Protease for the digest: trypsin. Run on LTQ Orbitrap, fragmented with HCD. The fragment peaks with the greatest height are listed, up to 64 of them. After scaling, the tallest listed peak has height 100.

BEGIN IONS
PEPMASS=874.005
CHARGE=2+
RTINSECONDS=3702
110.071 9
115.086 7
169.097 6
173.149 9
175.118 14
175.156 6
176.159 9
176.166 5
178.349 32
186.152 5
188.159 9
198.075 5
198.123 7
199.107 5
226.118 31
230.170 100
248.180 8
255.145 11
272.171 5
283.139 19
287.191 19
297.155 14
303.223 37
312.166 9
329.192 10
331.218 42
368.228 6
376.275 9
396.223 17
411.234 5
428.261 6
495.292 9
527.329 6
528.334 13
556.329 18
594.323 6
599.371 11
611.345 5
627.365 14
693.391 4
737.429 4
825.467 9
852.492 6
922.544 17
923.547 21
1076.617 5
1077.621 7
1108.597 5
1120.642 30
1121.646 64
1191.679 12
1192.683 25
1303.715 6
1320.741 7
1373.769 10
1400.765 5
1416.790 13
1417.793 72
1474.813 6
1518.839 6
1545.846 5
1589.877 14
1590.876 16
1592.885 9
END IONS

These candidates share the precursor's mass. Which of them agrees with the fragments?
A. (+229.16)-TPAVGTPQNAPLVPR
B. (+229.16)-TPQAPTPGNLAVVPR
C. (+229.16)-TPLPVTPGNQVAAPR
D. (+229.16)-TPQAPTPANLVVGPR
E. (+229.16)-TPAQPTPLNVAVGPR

Answer D: (+229.16)-TPQAPTPANLVVGPR. The matched b and y ions number 4 for A, 10 for B, 4 for C, 13 for D and 10 for E.

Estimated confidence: very strong, 99%
Marked peaks: 175.12 -> y1, 230.17 -> whole tag, 255.15 -> y2-NH3, 272.17 -> y2, 283.14 -> int. PAN, 297.16 -> int. PQA, 303.22 -> a1, 312.17 -> y3-NH3, 329.19 -> y3, 331.22 -> b1, 396.22 -> int. PANL, 411.23 -> y4-NH3, 428.26 -> y4, 495.29 -> int. PANLV, 527.33 -> y5, 528.33 -> a3, 556.33 -> b3, 594.32 -> int. PTPANL, 599.37 -> a4, 627.37 -> b4, 737.43 -> y7-NH3, 825.47 -> b6, 922.54 -> y9, 1120.64 -> y11, 1191.68 -> y12, 1416.79 -> y14